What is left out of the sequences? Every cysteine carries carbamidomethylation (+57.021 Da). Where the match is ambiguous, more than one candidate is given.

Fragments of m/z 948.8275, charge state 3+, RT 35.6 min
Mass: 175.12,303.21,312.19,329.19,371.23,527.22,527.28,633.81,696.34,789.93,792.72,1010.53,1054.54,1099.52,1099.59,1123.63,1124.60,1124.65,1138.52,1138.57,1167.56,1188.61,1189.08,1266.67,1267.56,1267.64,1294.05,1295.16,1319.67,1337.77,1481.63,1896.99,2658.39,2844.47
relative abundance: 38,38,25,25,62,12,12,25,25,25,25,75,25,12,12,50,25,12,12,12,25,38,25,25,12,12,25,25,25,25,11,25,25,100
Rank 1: SVALVCGSHAANVLENVLTTLNYDKR
ID confidence: probable
Runners-up: nothing close
Formula: C122H202N36O40S
Calculated monoisotopic mass: 2843.4600 Da
Error: +0.2 ppm
Intensity explained: 50%
Backbone bonds with an ion: 8 of 25
Ions assigned: y1 at 175.12, y2 at 303.21, b4 at 371.23, b13++ at 633.81, y13++ at 789.93, y8 at 1010.53, y20-NH3++ at 1099.59, y9 at 1123.63, b12 at 1167.56, y24 at 2658.39, prec at 2844.47

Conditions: The peptides come from proteins digested with trypsin. MS instrument: TripleTOF 6600+.